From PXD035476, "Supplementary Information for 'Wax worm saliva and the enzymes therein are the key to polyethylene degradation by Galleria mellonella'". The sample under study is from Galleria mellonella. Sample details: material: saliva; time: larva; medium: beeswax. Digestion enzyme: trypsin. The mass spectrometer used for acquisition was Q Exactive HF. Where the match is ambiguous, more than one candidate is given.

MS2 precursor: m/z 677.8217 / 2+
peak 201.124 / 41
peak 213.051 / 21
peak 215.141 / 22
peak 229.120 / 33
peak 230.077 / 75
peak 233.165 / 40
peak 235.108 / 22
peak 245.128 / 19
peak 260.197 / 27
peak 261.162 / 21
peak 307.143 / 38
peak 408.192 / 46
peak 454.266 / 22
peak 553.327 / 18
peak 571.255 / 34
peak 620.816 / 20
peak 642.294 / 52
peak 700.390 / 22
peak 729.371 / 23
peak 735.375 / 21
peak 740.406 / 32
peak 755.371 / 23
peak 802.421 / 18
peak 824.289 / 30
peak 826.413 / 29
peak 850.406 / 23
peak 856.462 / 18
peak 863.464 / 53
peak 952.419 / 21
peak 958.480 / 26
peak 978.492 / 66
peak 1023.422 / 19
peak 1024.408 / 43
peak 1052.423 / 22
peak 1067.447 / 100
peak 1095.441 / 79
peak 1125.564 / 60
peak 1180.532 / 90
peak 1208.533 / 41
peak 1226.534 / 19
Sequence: unknown
Measured neutral mass: 1353.629 Da